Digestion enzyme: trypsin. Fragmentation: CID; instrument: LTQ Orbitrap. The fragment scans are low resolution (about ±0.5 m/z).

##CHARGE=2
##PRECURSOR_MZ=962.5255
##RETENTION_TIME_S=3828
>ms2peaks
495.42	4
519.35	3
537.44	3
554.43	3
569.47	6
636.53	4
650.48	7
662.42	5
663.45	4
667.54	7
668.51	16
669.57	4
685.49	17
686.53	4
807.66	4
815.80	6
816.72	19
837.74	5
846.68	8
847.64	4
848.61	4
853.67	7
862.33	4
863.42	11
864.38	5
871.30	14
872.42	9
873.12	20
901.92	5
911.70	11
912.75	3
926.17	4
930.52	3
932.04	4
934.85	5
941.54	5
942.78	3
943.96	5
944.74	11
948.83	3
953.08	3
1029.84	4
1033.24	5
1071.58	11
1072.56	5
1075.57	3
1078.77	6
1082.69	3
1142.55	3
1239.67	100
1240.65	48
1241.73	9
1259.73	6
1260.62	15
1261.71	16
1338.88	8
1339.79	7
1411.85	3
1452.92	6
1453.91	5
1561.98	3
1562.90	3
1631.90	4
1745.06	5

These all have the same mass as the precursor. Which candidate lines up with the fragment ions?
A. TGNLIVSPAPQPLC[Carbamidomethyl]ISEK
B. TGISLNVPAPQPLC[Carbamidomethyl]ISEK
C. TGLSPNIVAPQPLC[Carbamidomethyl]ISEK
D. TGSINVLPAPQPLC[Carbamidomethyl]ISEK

B: TGISLNVPAPQPLC[Carbamidomethyl]ISEK. b and y ion matches: 11 for A, 13 for B, 9 for C and 10 for D.

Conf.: 90%
Fragment ions:
m/z 569.47: b6-NH3+
m/z 636.53: y5+
m/z 667.54: b7-H2O+
m/z 668.51: b7-NH3+
m/z 669.57: b7-NH3+ isotope
m/z 685.49: b7+
m/z 686.53: b7+ isotope
m/z 846.68: y7+
m/z 847.64: y7+ isotope
m/z 853.67: b9+
m/z 1071.58: y9+
m/z 1072.56: y9+ isotope
m/z 1078.77: b11+
m/z 1239.67: y11+
m/z 1240.65: y11+ isotope
m/z 1338.88: y12+
m/z 1339.79: y12+ isotope
m/z 1452.92: y13+
m/z 1453.91: y13+ isotope
m/z 1561.98: b15+
m/z 1562.90: b15+ isotope
m/z 1631.90: b16-NH3+